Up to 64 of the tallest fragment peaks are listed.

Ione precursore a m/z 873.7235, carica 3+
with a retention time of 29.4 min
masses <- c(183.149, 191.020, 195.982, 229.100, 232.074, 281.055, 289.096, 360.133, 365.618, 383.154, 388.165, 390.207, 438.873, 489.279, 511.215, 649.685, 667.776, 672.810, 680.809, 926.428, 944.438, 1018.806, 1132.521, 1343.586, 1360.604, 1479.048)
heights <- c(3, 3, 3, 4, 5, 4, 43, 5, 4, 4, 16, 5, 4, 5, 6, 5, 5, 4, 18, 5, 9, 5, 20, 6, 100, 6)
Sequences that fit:
  C[Carbamidomethyl]QVQDGVQAC[Carbamidomethyl]IPMSTGTC[Carbamidomethyl]HVSGAR (90%)
Mods: carbamidomethylation on C1, carbamidomethylation on C10 and carbamidomethylation on C18 | Elemental formula: C103H171N35O37S4 | Calculated monoisotopic mass: 2618.1458 Da | Mass error: +1.1 ppm | Explained intensity: 81% | Bond coverage: 7 of 23 | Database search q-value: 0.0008
What each peak is: {"1360.604": "y13", "289.096": "b2", "1132.521": "y11", "680.809": "y13²⁺", "388.165": "b3", "944.438": "y9", "1343.586": "y13-NH3", "390.207": "y4", "360.133": "int(QAC[Carbamidomethyl])", "926.428": "y9-H2O", "489.279": "y5", "232.074": "int(AC[Carbamidomethyl])", "229.100": "int(PM)"}

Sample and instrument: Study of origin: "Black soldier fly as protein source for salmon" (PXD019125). The sample under study is from Salmo salar. Skin mucus soluble protein (20 µg in PBS, pH 8 with ammonium bicarbonate) digested with trypsin overnight; nanoLC (Ultimate 3000) coupled to Q Exactive LC-MS/MS; MaxQuant label-free (MaxLFQ) quantification against salmon proteome. Conditions of this sample: material: skin mucus; time: 7 weeks of feeding. Digestion was done with trypsin. Fragmentation was carried out by HCD, with Q Exactive as the instrument.